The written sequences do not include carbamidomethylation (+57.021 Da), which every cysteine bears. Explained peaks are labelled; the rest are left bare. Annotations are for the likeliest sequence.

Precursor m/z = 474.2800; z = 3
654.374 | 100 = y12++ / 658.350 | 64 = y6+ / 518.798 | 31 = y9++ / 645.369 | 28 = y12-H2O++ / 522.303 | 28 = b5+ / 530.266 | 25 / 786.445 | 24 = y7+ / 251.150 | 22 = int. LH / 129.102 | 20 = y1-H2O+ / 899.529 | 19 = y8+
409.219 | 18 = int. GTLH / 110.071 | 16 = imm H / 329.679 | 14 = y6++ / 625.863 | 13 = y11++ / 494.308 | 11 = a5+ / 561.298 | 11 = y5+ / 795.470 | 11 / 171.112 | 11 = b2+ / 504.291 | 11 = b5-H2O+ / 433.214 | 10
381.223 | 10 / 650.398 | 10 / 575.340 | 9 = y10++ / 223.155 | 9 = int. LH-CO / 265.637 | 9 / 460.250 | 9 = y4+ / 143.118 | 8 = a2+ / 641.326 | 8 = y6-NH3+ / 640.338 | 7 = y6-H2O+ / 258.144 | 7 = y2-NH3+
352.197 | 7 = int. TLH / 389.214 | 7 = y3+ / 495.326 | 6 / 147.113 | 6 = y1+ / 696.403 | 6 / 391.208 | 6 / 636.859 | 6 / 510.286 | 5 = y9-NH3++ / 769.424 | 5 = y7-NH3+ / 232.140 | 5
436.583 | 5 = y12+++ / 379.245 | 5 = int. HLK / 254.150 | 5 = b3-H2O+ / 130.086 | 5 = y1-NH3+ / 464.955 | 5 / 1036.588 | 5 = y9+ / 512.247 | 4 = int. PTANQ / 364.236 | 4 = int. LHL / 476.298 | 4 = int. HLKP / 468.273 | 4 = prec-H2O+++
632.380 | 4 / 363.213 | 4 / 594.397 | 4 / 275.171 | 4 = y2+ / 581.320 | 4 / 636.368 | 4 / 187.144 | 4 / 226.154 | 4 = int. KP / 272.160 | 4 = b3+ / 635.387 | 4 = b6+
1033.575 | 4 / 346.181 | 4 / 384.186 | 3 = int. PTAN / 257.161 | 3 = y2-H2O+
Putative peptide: IGTLHLKPTANQK
How sure: 0.99
PTMs: none; Elemental formula: C63H109N19O18; Share of listed intensity explained: 81%; Cleavages seen: 12 of 12; Protein: Nuclear pore complex protein Nup50 (NUP50, Q9UKX7); Position in protein: 378-390; Species: Homo sapiens; Neutral mass: 1419.818 Da; Stretches of unproven order: none

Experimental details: The material is from Homo sapiens. Spectra were acquired by HCD fragmentation.